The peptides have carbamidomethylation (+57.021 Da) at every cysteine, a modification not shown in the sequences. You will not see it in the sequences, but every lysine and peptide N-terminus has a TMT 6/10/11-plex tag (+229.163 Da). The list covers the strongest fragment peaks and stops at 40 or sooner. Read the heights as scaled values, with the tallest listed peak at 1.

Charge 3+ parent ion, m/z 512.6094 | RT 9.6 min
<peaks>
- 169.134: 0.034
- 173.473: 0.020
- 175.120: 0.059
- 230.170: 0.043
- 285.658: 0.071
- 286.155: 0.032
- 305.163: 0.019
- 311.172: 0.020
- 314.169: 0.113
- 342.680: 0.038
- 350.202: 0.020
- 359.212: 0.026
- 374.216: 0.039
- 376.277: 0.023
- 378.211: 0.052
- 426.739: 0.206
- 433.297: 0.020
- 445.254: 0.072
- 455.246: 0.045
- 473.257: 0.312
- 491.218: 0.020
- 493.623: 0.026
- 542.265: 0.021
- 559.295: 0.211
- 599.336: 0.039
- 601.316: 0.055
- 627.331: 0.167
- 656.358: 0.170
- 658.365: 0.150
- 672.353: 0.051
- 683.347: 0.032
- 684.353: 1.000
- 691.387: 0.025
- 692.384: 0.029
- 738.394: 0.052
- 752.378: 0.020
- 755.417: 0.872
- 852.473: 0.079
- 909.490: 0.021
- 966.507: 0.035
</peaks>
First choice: EGGPGGPPVNAAQR
Conf.: 0.99
Mods: only the fixed ones; Bond coverage: 11 of 13; Organism: Chlamydomonas reinhardtii; Measured neutral mass: 1534.806 Da; Order not shown by the fragments: A12-Q13
Explained peaks: y1 at 175.120 | intact tag at 230.170 | y2-NH3 at 286.155 | internal PVN at 311.172 | b1 at 359.212 | y3 at 374.216 | y7++ at 378.211 | y8++ at 426.739 | y4 at 445.254 | y9++ at 455.246 | b3 at 473.257 | y5-NH3 at 542.265 | y5 at 559.295 | a5 at 599.336 | b5 at 627.331 | a6 at 656.358 | y6 at 658.365 | b6 at 684.353 | y7-NH3 at 738.394 | y7 at 755.417 | y8 at 852.473 | y9 at 909.490 | y10 at 966.507

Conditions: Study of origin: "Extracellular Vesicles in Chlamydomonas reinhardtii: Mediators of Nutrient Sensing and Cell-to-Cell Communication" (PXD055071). Derived from Chlamydomonas reinhardtii. Experimental condition: material: extracellular vesicles from culture medium. Peptides were produced with trypsin as the protease. Spectra from Orbitrap Fusion, fragmentation method HCD.